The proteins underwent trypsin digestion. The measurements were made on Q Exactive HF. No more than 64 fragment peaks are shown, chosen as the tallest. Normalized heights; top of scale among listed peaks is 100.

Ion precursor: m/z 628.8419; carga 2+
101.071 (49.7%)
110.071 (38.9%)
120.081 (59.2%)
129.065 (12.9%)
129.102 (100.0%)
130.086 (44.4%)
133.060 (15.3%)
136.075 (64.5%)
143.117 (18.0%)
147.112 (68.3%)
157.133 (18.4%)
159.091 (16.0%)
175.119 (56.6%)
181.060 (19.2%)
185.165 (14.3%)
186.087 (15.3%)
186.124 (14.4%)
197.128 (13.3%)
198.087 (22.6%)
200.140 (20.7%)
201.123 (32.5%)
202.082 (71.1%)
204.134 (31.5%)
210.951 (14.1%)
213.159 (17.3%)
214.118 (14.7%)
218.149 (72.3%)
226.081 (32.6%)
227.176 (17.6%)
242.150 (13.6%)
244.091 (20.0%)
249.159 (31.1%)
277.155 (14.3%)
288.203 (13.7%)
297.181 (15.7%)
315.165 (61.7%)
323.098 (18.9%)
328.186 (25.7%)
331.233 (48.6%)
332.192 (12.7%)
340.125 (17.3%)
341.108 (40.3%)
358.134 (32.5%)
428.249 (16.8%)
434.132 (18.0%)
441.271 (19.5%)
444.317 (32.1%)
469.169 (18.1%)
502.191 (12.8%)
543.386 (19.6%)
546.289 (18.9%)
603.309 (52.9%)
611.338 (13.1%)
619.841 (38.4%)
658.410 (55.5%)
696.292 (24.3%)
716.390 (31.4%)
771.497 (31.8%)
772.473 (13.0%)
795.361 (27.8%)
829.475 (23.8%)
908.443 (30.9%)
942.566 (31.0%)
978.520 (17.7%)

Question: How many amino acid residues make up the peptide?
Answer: 11 residues.

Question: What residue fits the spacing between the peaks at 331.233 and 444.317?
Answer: The separation is 113.084, consistent with leucine or isoleucine (L/I) at residue mass 113.084.

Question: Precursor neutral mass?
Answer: 1255.669 Da, found by subtracting 1.00728 from the m/z and multiplying the difference by 2.

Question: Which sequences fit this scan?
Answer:
- QNDQIDVLIAK	90%

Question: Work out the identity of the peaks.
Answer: 101.071 = a1+, 129.102 = y1-H2O+, 130.086 = y1-NH3+, 147.112 = y1+, 200.140 = y2-H2O+, 201.123 = y2-NH3+, 218.149 = y2+, 226.081 = b2-NH3+, 328.186 = int IDV, 331.233 = y3+, 340.125 = b3-H2O+, 341.108 = b3-NH3+, 358.134 = b3+, 441.271 = y8-H2O++, 444.317 = y4+, 469.169 = b4-NH3+, 543.386 = y5+, 619.841 = parent-H2O++, 658.410 = y6+, 696.292 = b6-H2O+, 771.497 = y7+, 795.361 = b7-H2O+, 908.443 = b8-H2O+